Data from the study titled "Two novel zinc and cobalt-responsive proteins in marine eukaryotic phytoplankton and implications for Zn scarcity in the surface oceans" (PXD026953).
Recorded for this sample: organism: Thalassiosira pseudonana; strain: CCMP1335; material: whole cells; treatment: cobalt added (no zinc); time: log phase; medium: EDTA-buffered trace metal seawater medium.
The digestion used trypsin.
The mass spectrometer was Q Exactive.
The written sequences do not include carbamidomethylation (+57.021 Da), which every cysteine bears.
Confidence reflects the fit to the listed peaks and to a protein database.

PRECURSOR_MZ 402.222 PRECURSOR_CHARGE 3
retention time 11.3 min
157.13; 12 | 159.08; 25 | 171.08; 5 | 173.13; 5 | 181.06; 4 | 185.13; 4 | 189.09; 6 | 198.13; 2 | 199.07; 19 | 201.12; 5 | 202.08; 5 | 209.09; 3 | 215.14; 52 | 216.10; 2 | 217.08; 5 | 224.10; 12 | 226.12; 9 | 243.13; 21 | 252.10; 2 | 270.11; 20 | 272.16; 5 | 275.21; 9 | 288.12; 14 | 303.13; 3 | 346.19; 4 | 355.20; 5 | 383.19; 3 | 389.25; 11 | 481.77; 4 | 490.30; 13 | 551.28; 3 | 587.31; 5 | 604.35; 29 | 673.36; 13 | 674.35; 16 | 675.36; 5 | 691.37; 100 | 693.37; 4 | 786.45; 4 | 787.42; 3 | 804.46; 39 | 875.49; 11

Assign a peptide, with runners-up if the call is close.
IESALSNTNKK (prob. 99%)

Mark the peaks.
- internal AL-CO, 157.13
- internal SA, 159.08
- internal LS-CO, 173.13
- internal AL, 185.13
- internal ES-CO, 189.09
- internal ES-H2O, 199.07
- internal LS, 201.12
- internal SN, 202.08
- a2, 215.14
- internal NT, 216.10
- internal ES, 217.08
- b2, 243.13
- internal ESA-H2O, 270.11
- internal SAL, 272.16
- y2, 275.21
- internal ESA, 288.12
- internal SNT, 303.13
- y6^2+, 346.19
- b4-H2O, 383.19
- y3, 389.25
- y9^2+, 481.77
- y4, 490.30
- y5-NH3, 587.31
- y5, 604.35
- y6-H2O, 673.36
- y6-NH3, 674.35
- y6, 691.37
- y7-H2O, 786.45
- y7-NH3, 787.42
- y7, 804.46
- y8, 875.49

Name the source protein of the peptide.
Uncharacterized protein (THAPSDRAFT_10417, B8LCK9, Thalassiosira pseudonana), residues 150 to 160.

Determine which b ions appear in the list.
b2.

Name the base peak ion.
Peak m/z 691.37 -> y6: the last 6 residues (SNTNKK), charge 1+.

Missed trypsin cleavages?
Missed after K10; count 1.